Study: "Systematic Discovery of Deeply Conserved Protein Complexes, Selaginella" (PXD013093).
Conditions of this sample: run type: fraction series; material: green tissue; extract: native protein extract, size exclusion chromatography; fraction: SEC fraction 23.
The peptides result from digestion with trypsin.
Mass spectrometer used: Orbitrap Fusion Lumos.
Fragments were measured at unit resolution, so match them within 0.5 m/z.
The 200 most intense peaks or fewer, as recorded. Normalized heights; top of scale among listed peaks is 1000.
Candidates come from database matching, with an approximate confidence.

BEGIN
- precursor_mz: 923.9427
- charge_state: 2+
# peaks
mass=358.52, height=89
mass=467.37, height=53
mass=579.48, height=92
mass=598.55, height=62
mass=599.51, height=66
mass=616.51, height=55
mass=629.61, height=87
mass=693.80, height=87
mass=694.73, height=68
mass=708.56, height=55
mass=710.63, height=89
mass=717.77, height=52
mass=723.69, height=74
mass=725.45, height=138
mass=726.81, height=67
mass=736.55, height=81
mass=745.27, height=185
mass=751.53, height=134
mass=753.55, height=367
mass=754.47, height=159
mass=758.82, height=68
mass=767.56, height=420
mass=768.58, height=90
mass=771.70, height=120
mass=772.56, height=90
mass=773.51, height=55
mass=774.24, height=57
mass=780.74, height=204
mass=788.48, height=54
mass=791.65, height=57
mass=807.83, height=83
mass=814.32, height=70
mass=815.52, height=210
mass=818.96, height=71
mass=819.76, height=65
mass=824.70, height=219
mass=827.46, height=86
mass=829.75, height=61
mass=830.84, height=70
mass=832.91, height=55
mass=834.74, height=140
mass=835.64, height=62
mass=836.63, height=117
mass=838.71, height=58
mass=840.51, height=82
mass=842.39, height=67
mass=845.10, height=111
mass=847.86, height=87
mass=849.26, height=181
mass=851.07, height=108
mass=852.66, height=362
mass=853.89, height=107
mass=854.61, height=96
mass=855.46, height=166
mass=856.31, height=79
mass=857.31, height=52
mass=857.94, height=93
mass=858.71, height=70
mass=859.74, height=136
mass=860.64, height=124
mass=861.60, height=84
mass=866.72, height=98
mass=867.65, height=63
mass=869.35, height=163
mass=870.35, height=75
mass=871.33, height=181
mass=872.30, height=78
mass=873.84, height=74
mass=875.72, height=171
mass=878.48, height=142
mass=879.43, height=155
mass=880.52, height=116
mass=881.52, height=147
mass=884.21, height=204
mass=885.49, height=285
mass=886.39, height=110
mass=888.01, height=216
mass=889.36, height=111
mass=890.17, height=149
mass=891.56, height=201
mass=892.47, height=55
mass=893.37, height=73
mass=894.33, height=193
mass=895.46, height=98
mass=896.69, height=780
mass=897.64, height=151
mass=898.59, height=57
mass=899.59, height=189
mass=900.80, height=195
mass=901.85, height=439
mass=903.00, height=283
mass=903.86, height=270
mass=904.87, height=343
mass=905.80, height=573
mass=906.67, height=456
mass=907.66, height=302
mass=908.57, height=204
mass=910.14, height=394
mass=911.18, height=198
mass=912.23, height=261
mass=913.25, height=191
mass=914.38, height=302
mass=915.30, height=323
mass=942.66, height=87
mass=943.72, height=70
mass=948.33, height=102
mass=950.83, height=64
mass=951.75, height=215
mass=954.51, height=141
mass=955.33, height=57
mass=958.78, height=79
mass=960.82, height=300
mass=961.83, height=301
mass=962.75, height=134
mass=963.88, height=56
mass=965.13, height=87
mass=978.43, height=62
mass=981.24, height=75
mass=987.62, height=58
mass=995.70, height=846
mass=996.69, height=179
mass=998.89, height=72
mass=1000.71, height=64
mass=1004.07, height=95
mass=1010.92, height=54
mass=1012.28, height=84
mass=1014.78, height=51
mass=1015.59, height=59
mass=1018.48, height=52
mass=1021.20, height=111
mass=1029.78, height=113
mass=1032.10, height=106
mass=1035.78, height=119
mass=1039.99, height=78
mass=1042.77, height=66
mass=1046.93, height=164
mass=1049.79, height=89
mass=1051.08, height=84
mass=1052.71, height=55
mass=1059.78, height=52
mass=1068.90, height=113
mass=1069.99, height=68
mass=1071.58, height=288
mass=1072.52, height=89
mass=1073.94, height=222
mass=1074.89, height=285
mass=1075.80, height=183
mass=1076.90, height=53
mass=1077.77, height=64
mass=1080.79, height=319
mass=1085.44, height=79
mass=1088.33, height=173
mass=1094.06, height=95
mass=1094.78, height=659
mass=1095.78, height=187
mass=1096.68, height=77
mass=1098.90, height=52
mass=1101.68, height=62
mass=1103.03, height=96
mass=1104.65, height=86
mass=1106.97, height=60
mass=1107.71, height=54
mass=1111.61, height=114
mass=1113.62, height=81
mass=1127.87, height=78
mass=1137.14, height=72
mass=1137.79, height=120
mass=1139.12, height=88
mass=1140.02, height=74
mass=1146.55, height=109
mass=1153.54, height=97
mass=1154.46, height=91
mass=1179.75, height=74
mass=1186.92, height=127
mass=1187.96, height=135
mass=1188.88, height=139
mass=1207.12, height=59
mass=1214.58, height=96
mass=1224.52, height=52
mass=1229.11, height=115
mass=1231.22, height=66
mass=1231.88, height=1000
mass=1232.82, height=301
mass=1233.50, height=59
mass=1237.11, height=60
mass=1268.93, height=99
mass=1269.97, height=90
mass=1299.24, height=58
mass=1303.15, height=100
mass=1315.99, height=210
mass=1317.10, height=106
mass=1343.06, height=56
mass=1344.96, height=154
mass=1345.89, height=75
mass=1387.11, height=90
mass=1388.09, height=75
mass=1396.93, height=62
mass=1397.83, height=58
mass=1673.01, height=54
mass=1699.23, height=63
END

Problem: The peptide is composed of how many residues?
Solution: Residues: 16.

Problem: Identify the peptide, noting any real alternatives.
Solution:
1. SAENTLHVVEGMQFER | 99%

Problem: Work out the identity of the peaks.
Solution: 1231.88 -> y10; 995.70 -> y8; 896.69 -> y7; 1094.78 -> y9; 767.56 -> y6; 753.55 -> b7; 852.66 -> b8; 915.30 -> parent-H2O²⁺; 1080.79 -> b10; 1232.82 -> y10+i; 951.75 -> b9; 780.74 -> y13²⁺; 1095.78 -> y9+i; 996.69 -> y8+i; 754.47 -> b7+i; 1344.96 -> y11; 897.64 -> y7+i; 1137.79 -> b11; 845.10 -> y14²⁺; 579.48 -> y4; 768.58 -> y6+i; 710.63 -> y5; 736.55 -> b7-NH3; 1345.89 -> y11+i; 599.51 -> b6-NH3; 1077.77 -> y9-NH3; 1396.93 -> b13; 598.55 -> b6-H2O; 1397.83 -> b13+i; 616.51 -> b6; 1052.71 -> a10; 1673.01 -> b15

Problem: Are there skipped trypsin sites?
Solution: Missed sites: 0.